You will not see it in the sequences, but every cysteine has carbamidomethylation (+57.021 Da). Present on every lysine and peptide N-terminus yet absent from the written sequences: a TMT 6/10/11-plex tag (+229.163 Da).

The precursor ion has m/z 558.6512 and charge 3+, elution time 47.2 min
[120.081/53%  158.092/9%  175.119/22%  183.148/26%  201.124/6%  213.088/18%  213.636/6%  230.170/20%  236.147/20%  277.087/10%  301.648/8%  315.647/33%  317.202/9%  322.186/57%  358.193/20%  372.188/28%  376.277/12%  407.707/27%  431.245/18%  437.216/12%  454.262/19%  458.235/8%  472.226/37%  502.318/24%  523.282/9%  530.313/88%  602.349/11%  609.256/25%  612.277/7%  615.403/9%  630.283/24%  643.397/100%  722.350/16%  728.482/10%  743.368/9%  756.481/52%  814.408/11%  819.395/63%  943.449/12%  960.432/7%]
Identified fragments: 175.119 = y1+ +R, 322.186 = y2+ +F, 437.216 = y3+ +D, 609.256 = y5+ +GD, 722.350 = y6+ +L, 819.395 = y7+ +P, 317.202 = b1+ +S, 431.245 = b2+ +N, 530.313 = b3+ +V, 643.397 = b4+ +L, 756.481 = b5+ +L, 158.092 = y1-NH3+, 502.318 = a3+, 615.403 = a4+, 728.482 = a5+, 120.081 = imm(F), 230.170 = whole tag
Sequences that fit:
1) SNVLLVPLGDDFR (near certain, 99%)
Mods: only the fixed ones; Molecular formula: C73[13C]4H125N18[15N]O22; Backbone bonds with an ion: 11 of 12; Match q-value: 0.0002; From protein: Alpha-mannosidase 2x (MAN2A2, P49641); Protein positions: 416-428; Species: Homo sapiens; Observed mass: 1672.932 Da

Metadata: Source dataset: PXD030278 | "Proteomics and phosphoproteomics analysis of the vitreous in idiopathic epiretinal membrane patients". The sample was prepared from Homo sapiens. The sample: material: vitreous humor. Proteolytic enzyme: trypsin. Mass spectrometer Orbitrap Exploris 480, fragmentation HCD.